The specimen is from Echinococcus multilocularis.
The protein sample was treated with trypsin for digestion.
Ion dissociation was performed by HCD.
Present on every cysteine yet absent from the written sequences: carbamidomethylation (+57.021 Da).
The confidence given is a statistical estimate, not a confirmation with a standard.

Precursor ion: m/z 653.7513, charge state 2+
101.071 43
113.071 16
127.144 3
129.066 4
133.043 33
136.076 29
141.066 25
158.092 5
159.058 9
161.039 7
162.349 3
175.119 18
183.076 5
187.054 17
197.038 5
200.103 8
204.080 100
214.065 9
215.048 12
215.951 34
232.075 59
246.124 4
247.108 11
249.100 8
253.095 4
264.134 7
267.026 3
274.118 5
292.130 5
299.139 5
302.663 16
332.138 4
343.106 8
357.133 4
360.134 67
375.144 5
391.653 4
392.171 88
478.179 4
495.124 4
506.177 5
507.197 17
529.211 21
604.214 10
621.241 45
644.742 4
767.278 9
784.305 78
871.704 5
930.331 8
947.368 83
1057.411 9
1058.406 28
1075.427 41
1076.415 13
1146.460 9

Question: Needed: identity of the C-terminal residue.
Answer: R = arginine.

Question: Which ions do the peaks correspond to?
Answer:
* 204.080 = a2
* 392.171 = y3
* 947.368 = y7
* 784.305 = y6
* 360.134 = b3
* 232.075 = b2
* 621.241 = y5
* 101.071 = immonium Q
* 1075.427 = y8
* 133.043 = a1
* 136.076 = immonium Y
* 1058.406 = y8-NH3
* 529.211 = y8-H2O++
* 175.119 = y1
* 507.197 = y4
* 604.214 = y5-NH3
* 1146.460 = y9
* 1057.411 = y8-H2O
* 214.065 = b2-H2O
* 767.278 = y6-NH3
* 343.106 = b3-NH3
* 200.103 = internal-AQ
* 264.134 = internal-QY-CO
* 375.144 = y3-NH3
* 292.130 = internal-QY
* 158.092 = y1-NH3
* 332.138 = a3
* 644.742 = precursor-H2O++

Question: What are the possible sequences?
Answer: CAQYYNDGCR
Estimated probability: 0.99

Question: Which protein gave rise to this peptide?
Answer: Fructose-bisphosphate aldolase (FBPA, Q9GP32), residues 135 to 144 (shared; other genes: 1).

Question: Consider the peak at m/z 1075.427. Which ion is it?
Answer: The signal at m/z 1075.427 corresponds to y8, namely the last 8 residues (QYYNDGCR), charge 1+.

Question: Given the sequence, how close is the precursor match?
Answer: Calc. m/z 653.7506, error +1.1 ppm.

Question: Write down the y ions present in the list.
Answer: y1, y3, y4, y5, y6, y7, y8 and y9.